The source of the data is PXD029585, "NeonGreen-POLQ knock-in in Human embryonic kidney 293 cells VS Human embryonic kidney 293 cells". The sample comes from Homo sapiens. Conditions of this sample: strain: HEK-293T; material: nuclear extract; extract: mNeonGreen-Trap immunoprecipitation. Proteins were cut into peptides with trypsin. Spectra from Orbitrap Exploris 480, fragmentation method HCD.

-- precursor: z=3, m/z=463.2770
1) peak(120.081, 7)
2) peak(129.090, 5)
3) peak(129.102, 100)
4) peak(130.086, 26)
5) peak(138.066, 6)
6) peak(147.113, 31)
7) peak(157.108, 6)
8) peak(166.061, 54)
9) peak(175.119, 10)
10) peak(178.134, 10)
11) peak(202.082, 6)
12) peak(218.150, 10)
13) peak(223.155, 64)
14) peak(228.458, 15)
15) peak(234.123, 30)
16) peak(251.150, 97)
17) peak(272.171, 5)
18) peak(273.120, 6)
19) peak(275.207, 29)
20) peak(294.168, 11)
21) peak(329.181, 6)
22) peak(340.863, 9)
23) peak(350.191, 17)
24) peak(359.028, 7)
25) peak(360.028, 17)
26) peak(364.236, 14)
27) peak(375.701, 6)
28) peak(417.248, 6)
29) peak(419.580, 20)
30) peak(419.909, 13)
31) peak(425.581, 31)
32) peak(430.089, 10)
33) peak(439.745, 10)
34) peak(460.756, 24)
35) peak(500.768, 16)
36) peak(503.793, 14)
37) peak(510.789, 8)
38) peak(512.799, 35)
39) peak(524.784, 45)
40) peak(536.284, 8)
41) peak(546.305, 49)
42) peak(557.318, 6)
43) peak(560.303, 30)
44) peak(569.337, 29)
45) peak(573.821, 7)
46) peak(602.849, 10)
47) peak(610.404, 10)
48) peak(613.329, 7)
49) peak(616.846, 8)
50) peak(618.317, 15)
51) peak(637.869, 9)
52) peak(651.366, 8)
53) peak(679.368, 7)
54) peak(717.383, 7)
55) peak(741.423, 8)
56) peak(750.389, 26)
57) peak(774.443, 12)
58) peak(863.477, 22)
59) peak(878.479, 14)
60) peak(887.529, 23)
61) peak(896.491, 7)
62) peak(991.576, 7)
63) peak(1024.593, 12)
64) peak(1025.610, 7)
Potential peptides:
* IHIHIDRIDKK [0.99]
Mods: none; Chemical formula: C62H106N20O16; Error: -0.3 ppm; Intensity explained: 45%; Bond coverage: 7 of 10; Protein's organism: Homo sapiens
Fragment annotation:
ion	m/z
y1	147.113
y2	275.207
y6	774.443
y7	887.529
y8	1024.593
y8++	512.799
y9++	569.337
y10++	637.869
y10+++	425.581
b2	251.150
b3	364.236
b9++	557.318
y1-H2O	129.102
y1-NH3	130.086
y8-H2O++	503.793
a2	223.155